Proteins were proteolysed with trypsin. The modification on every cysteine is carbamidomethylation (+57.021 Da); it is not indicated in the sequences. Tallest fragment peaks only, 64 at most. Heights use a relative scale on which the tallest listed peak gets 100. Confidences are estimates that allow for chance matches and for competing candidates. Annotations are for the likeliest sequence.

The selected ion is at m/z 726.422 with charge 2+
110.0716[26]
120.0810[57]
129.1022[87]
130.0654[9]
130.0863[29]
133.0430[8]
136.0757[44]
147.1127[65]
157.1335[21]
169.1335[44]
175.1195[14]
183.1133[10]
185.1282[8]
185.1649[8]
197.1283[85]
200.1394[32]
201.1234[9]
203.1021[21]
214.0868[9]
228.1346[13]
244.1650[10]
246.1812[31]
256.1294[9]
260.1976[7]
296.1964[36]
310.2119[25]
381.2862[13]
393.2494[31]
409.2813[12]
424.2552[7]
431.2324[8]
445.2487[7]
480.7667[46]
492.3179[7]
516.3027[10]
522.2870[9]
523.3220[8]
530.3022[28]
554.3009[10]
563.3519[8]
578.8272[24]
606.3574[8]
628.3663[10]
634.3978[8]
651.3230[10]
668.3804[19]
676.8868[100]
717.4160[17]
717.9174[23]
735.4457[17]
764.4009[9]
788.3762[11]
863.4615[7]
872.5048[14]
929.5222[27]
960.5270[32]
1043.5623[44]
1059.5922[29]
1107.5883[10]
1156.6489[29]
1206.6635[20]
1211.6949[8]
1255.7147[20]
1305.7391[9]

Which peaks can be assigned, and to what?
{"147.11": "y1", "246.18": "y2", "393.25": "y3", "492.32": "y4", "563.35": "y5", "634.40": "y6", "735.45": "y7", "872.50": "y8", "929.52": "y9", "1043.56": "y10", "522.29": "y10++", "1156.65": "y11", "578.83": "y11++", "1255.71": "y12", "628.37": "y12++", "676.89": "y13++", "197.13": "b2", "296.20": "b3", "409.28": "b4", "523.32": "b5", "445.25": "b9++", "960.53": "b10", "480.77": "b10++", "1059.59": "b11", "530.30": "b11++", "1206.66": "b12", "1305.74": "b13", "129.10": "y1-H2O", "130.09": "y1-NH3", "668.38": "y13-NH3++", "169.13": "a2", "381.29": "a4", "200.14": "internal-LN-CO", "228.13": "internal-LN", "310.21": "internal-PVL", "424.26": "internal-PVLN", "110.07": "immonium H", "120.08": "immonium F"}

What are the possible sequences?
VPVLNGHTAAVFVK (0.99)

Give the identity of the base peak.
The m/z 676.8868 peak is y13++, meaning the last 13 residues (PVLNGHTAAVFVK), charge 2+.

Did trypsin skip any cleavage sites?
Missed sites: 0.

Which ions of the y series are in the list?
y1, y2, y3, y4, y5, y6, y7, y8, y9, y10, y11, y12 and y13.

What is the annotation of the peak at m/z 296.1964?
That peak, m/z 296.1964, is b3: the first 3 residues (VPV), charge 1+.